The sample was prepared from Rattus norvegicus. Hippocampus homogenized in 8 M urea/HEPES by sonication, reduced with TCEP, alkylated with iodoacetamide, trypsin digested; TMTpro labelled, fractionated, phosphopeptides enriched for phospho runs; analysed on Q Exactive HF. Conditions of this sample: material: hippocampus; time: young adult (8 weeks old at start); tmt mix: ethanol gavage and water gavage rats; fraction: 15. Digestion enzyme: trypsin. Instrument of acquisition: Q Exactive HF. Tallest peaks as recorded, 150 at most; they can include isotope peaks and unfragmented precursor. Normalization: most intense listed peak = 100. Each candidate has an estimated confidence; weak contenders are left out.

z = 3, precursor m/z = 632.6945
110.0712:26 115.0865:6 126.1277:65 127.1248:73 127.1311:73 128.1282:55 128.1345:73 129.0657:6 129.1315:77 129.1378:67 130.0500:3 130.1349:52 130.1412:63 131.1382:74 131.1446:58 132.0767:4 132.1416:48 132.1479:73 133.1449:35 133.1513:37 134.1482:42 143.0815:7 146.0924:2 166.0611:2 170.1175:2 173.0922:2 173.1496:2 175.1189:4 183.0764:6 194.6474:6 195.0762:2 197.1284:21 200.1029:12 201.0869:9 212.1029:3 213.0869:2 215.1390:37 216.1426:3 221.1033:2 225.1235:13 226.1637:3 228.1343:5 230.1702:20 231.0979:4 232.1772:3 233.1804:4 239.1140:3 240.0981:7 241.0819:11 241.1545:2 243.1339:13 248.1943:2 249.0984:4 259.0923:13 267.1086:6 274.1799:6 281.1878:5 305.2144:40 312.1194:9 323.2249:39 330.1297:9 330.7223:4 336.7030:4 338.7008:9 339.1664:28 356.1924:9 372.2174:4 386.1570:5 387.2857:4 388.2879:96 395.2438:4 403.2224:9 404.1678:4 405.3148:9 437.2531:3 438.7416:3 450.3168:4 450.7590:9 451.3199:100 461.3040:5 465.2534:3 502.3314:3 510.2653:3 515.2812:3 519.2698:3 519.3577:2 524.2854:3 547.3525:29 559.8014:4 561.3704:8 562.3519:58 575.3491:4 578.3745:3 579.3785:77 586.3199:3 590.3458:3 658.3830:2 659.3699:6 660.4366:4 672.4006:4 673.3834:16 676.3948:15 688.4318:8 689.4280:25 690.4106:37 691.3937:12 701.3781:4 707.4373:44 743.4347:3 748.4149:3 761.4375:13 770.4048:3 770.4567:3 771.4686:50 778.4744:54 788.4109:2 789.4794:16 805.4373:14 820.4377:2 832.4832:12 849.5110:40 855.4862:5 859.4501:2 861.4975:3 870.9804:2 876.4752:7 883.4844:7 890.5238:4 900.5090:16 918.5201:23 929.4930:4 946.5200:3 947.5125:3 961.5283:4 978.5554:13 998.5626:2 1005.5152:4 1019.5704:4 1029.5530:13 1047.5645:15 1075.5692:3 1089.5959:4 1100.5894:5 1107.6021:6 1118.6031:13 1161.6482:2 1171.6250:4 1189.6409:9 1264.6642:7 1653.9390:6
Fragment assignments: 451.3199 is y(1), 226.1637 is y(1)^2, 579.3785 is y(2), 707.4373 is y(3), 778.4744 is y(4), 849.5110 is y(5), 978.5554 is y(6), 1107.6021 is y(7), 770.4567 is y(8)^2, 1653.9390 is y(9), 243.1339 is b(2), 789.4794 is b(4), 395.2438 is b(4)^2, 918.5201 is b(5), 1047.5645 is b(6), 524.2854 is b(6)^2, 1118.6031 is b(7), 559.8014 is b(7)^2, 1189.6409 is b(8), 561.3704 is y(2)-18, 562.3519 is y(2)-17, 689.4280 is y(3)-18, 690.4106 is y(3)-17, 832.4832 is y(5)-17, 961.5283 is y(6)-17, 1089.5959 is y(7)-18, 225.1235 is b(2)-18, 339.1664 is b(3)-18, 771.4686 is b(4)-18, 900.5090 is b(5)-18, 450.7590 is b(5)-18^2, 1029.5530 is b(6)-18, 515.2812 is b(6)-18^2, 1100.5894 is b(7)-18, 1171.6250 is b(8)-18, 586.3199 is b(8)-18^2, 215.1390 is a(2), 890.5238 is a(5), 1019.5704 is a(6), 1161.6482 is a(8), 115.0865 is int. AA-28, 143.0815 is int. AA, 173.0922 is int. EA-28, 183.0764 is int. EA-18, 200.1029 is int. AQ, 201.0869 is int. EA, 228.1343 is int. LN, 231.0979 is int. EE-28, 241.0819 is int. EE-18, 259.0923 is int. EE, 312.1194 is int. EEA-18, 330.1297 is int. EEA, 519.3577 is int. NK[TMTpro]-28, 547.3525 is int. NK[TMTpro], 658.3830 is int. NK[TMTpro]E-18, 660.4366 is int. LNK[TMTpro], 673.3834 is int. K[TMTpro]EE-18, 676.3948 is int. NK[TMTpro]E, 691.3937 is int. K[TMTpro]EE, 805.4373 is int. NK[TMTpro]EE, 305.2144 is cleaved tag, 126.1277 is reporter, 127.1248 is reporter, 127.1311 is reporter, 128.1282 is reporter, 128.1345 is reporter, 129.1315 is reporter, 129.1378 is reporter, 130.1349 is reporter, 130.1412 is reporter, 131.1382 is reporter, 131.1446 is reporter, 132.1416 is reporter, 132.1479 is reporter, 133.1449 is reporter, 133.1513 is reporter, 134.1482 is reporter, 216.1426 is a(2)+i
Candidate peptides:
1. ELNK[TMTpro]EEAAQQK[TMTpro]: 99%
Modifications: a TMTpro tag on K4 and a TMTpro tag on K11
Calculated monoisotopic mass: 1895.0609 Da
Precursor mass error: +0.4 ppm
Protein match: Protein MON2 homolog (Mon2, D3ZCG3)
Position in protein: 987-997
Species: Rattus norvegicus
Precursor neutral mass: 1895.062 Da
Order taken from the database: E1-L2